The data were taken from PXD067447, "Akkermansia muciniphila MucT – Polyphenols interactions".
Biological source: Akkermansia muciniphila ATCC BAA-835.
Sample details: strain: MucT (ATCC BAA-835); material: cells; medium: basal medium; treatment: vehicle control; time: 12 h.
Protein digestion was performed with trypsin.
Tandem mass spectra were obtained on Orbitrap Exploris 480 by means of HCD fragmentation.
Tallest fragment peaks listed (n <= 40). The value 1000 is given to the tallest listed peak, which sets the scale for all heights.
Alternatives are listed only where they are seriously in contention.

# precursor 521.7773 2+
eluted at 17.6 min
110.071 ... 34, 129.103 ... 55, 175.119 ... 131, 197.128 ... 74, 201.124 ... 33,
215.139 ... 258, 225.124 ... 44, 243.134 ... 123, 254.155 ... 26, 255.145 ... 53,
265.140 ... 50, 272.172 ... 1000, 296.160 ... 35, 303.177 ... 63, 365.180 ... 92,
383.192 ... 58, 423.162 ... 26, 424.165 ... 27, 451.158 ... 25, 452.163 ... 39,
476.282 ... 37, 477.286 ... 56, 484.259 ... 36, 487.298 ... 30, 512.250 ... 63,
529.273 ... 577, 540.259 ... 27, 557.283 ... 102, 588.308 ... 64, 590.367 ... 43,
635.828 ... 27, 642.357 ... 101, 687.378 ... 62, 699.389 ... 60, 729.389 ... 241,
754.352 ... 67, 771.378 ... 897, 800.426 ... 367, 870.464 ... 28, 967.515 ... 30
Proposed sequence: ELASLPEQR
Confidence: 0.90
Modified residues: none
Chemical formula: C44H75N13O16
Share of listed intensity explained: 42%
Cleavages seen: 6 of 8
Species: Akkermansia muciniphila
Measured neutral mass: 1041.540 Da
Order not fixed by the main ion series: E1-L2, P6-E7
Identified fragments: [(175.119, "y1 +R"), (303.177, "y2 +Q"), (529.273, "y4 +PE"), (265.140, "y4^2"), (642.357, "y5 +L"), (729.389, "y6 +S"), (800.426, "y7 +A"), (243.134, "b2 +EL"), (512.250, "y4-NH3"), (225.124, "b2-H2O"), (296.160, "b3-H2O"), (383.192, "b4-H2O"), (215.139, "a2"), (201.124, "SL internal")]